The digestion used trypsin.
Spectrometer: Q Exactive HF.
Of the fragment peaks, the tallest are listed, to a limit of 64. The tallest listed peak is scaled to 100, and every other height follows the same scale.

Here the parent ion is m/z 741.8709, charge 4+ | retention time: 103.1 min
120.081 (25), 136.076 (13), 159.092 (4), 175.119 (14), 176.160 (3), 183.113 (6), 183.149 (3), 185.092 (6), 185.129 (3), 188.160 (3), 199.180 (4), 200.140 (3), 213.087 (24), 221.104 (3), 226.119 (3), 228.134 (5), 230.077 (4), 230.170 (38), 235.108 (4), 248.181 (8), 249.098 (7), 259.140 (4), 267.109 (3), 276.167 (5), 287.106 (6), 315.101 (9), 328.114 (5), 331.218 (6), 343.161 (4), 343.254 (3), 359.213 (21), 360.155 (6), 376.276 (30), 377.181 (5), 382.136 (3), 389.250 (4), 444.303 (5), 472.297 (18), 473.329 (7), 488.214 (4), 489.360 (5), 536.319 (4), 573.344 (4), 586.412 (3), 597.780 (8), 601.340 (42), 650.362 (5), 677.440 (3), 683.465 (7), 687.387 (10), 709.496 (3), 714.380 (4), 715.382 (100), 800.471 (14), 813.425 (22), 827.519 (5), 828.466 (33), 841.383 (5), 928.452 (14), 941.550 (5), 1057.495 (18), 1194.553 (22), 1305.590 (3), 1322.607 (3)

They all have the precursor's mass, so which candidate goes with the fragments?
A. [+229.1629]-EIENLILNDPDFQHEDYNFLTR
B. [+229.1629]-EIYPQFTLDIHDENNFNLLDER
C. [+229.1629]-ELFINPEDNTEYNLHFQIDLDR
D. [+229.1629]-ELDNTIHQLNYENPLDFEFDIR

A
Totals of matched b and y ions: 18 for A, 3 for B, 3 for C and 3 for D.

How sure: firm, 99%
Peak identities: immonium F (120.081) | immonium Y (136.076) | y1 (175.119) | int. DP-CO (185.092) | int. NL-CO (200.140) | int. DP (213.087) | int. NL (228.134) | int. ND (230.077) | intact tag (230.170) | int. HE-H2O (249.098) | y2-NH3 (259.140) | int. HE (267.109) | y2 (276.167) | int. DPD (328.114) | a1 (331.218) | int. LND (343.161) | b1 (359.213) | int. PDF (360.155) | int. HED (382.136) | y3 (389.250) | a2 (444.303) | b2 (472.297) | int. PDFQ (488.214) | y4 (536.319) | a3 (573.344) | y9++ (597.780) | b3 (601.340) | y5 (650.362) | a4 (687.387) | b4 (715.382) | a5 (800.471) | y6 (813.425) | b5 (828.466) | y13++ (841.383) | y7 (928.452) | b6 (941.550) | y8 (1057.495) | y9 (1194.553) | y10-NH3 (1305.590) | y10 (1322.607)